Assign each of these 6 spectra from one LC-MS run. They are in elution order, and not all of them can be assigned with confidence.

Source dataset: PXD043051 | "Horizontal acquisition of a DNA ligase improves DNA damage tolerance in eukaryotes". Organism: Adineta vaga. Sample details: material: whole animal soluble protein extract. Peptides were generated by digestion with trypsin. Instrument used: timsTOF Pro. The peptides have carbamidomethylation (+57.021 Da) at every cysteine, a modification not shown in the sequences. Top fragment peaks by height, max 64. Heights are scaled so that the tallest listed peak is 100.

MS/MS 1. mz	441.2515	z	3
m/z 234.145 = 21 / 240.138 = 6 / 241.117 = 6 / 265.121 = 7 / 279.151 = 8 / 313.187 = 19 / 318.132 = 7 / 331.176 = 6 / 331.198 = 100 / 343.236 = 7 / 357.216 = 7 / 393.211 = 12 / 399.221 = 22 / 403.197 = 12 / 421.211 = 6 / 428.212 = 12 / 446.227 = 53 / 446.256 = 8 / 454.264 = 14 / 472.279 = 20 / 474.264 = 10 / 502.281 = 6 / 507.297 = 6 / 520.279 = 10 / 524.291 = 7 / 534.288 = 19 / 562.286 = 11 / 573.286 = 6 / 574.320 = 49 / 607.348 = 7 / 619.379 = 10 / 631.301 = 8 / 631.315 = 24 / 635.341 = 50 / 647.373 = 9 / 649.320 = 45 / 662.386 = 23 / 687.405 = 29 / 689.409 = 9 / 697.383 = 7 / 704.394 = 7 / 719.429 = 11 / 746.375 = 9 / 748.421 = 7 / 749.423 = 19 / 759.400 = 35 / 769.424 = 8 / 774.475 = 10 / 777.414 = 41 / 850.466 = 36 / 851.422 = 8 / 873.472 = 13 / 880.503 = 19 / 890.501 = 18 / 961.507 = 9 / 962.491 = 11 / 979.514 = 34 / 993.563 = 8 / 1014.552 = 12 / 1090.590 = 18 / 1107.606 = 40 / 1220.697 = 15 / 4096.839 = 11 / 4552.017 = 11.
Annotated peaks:
234.145  y(2) +SK
331.198  y(3) +P
446.227  y(4) +D
574.320  y(5) +K
687.405  y(6) +L
850.466  y(7) +Y
979.514  y(8) +E
1107.606  y(9) +K
1220.697  y(10) +L
343.236  b(3) +TLK
472.279  b(4) +E
635.341  b(5) +Y
748.421  b(6) +L
313.187  y(3)-H2O
428.212  y(4)-H2O
279.151  y(5)-NH3^2
961.507  y(8)-H2O
962.491  y(8)-NH3
1090.590  y(9)-NH3
454.264  b(4)-H2O
607.348  a(5)
357.216  internal-LKD
403.197  internal-KEY-H2O
421.211  internal-KEY
520.279  internal-YLKD
Top hit: TLKEYLKDPSK
Reliability: very strong, 99%
Calculated mass: 1320.7289 Da; Explained intensity: 54%; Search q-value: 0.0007

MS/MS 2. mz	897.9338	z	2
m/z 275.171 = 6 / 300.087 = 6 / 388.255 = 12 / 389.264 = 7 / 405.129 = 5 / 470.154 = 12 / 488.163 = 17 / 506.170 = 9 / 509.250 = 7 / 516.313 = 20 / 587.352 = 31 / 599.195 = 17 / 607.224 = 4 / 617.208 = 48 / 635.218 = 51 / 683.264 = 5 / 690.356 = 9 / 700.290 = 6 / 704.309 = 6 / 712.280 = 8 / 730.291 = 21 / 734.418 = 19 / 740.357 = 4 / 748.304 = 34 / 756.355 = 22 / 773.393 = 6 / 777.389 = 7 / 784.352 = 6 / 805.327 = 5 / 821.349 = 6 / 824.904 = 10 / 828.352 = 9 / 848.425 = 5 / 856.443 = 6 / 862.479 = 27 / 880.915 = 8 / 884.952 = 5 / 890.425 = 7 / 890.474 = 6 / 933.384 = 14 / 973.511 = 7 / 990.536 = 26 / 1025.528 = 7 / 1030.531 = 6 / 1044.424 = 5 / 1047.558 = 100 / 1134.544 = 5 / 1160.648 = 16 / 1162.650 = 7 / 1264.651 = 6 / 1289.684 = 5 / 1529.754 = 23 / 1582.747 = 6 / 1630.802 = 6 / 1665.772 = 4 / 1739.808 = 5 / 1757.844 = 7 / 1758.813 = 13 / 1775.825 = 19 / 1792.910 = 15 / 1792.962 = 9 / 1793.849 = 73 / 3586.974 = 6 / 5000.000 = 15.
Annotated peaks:
275.171  y(2) +QK
388.255  y(3) +L
516.313  y(4) +Q
587.352  y(5) +A
734.418  y(6) +F
862.479  y(7) +Q
990.536  y(8) +Q
1047.558  y(9) +G
1160.648  y(10) +I
1289.684  y(11) +E
405.129  b(4)
506.170  b(5) +T
635.218  b(6) +E
748.304  b(7) +I
805.327  b(8) +G
933.384  b(9) +Q
973.511  y(8)-NH3
1030.531  y(9)-NH3
300.087  b(3)-H2O
488.163  b(5)-H2O
617.208  b(6)-H2O
730.291  b(7)-H2O
1044.424  b(10)-NH3
607.224  a(6)
Top hit: DSDSTEIGQQFAQLQK
Reliability: very strong, 99%
Calculated mass: 1793.8432 Da; Explained intensity: 54%; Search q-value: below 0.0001

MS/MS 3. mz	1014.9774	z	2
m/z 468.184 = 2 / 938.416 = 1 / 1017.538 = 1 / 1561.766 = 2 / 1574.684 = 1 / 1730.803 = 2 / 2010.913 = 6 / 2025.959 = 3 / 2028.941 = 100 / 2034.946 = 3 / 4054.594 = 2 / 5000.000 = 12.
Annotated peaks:
1561.766  y(14)
468.184  b(4)
2028.941  parent
Top hit: HSENPPVESSVGWVFDSR
Reliability: weak, 60%

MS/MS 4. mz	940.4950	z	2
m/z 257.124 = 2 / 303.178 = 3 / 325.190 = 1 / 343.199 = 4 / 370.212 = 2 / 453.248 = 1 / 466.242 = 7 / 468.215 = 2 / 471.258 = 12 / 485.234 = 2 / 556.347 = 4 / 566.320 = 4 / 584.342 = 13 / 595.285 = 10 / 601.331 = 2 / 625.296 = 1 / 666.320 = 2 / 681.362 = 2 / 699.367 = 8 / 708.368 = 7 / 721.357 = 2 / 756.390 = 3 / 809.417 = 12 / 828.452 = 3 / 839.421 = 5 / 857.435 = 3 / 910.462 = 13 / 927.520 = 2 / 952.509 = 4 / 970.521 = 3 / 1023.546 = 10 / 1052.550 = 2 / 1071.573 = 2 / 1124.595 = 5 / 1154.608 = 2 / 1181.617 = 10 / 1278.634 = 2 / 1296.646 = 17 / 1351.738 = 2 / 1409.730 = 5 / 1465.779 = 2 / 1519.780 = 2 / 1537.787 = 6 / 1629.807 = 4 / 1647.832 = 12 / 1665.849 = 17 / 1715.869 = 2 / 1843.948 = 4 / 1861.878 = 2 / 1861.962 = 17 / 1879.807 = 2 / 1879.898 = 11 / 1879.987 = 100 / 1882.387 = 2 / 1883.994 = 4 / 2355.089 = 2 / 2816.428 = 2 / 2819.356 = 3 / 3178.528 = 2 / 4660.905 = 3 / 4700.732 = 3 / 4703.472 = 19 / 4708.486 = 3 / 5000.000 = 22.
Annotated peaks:
303.178  y(2) +QR
466.242  y(3) +Y
595.285  y(4) +E
708.368  y(5) +L
809.417  y(6) +T
910.462  y(7) +T
1023.546  y(8) +L
1124.595  y(9) +T
1181.617  y(10) +G
1296.646  y(11) +D
1409.730  y(12) +I
1537.787  y(13) +Q
1665.849  y(14) +Q
343.199  b(3) +TLQ
471.258  b(4) +Q
584.342  b(5) +I
699.367  b(6) +D
756.390  b(7) +G
857.435  b(8) +T
970.521  b(9) +L
1071.573  b(10) +T
1278.634  y(11)-H2O
1519.780  y(13)-H2O
1647.832  y(14)-H2O
325.190  b(3)-H2O
453.248  b(4)-H2O
681.362  b(6)-H2O
839.421  b(8)-H2O
952.509  b(9)-H2O
1154.608  b(11)-H2O
556.347  a(5)
1879.987  parent
257.124  internal-QQ
370.212  internal-LQQ
485.234  internal-QQID
Top hit: TLQQIDGTLTTLEYQR
Reliability: very strong, 99%
Calculated mass: 1878.9687 Da; Explained intensity: 70%; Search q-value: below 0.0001

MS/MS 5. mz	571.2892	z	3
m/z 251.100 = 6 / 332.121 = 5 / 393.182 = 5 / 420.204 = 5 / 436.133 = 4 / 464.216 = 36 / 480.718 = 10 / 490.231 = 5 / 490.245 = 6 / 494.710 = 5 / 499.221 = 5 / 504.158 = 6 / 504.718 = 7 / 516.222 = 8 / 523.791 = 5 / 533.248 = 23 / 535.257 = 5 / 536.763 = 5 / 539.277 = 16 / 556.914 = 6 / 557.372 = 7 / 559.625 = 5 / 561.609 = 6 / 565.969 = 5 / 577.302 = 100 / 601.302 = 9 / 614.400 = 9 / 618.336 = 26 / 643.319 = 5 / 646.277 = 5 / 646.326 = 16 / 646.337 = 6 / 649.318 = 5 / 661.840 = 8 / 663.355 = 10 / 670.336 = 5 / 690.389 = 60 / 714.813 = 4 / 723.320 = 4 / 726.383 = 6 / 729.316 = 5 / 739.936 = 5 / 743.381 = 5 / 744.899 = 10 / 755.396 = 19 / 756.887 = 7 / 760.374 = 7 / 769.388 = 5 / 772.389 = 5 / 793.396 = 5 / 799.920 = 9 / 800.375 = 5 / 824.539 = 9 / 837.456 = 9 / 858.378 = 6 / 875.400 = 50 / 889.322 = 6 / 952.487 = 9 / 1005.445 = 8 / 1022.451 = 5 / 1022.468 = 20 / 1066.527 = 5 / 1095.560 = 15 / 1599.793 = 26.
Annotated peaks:
393.182  y(3) +MDK
464.216  y(4) +A
577.302  y(5) +L
690.389  y(6) +I
837.456  y(7) +F
952.487  y(8) +D
1066.527  y(9) +N
533.248  b(4)
646.326  b(5) +I
760.374  b(6) +N
875.400  b(7) +D
1022.468  b(8) +F
516.222  b(4)-NH3
858.378  b(7)-NH3
1005.445  b(8)-NH3
618.336  a(5)
490.231  internal-INDF
Top hit: FRDNINDFILAMDK
Reliability: very strong, 99%
Calculated mass: 1710.8399 Da; Explained intensity: 54%; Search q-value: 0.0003

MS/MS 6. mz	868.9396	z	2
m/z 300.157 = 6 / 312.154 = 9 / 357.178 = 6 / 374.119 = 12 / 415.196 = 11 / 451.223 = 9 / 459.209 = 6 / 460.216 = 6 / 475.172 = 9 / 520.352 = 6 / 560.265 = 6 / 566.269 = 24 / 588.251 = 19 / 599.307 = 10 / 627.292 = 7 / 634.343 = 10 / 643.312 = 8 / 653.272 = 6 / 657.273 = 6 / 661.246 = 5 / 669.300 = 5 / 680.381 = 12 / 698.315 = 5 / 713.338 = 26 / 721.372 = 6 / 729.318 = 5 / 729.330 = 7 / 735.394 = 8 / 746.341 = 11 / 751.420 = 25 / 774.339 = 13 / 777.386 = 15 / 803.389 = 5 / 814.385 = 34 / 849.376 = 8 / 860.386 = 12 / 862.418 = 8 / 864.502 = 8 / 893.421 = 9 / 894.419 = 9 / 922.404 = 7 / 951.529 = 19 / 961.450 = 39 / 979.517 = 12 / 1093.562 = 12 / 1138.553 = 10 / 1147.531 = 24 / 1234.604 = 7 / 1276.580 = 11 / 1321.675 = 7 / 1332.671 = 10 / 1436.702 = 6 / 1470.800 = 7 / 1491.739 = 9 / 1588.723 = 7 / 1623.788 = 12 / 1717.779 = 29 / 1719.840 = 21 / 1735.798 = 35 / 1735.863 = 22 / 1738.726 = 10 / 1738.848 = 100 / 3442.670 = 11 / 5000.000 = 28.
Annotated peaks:
520.352  y(4)
680.381  y(5) +C
751.420  y(6) +A
864.502  y(7) +I
951.529  y(8) +S
300.157  b(3) +AID
657.273  b(6) +ENN
Top hit: AIDENNESIACFLIK
Reliability: strong, 90%
Calculated mass: 1735.8451 Da; Explained intensity: 9%; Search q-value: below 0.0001
Likely co-fragmented peptide: IWDVENGSVTFIAER, 2+, precursor 868.44. Ions: b(3) 415.196, b(5) 643.312, y(9) 979.517, y(10) 1093.562, y(12) 1321.675, y(13) 1436.702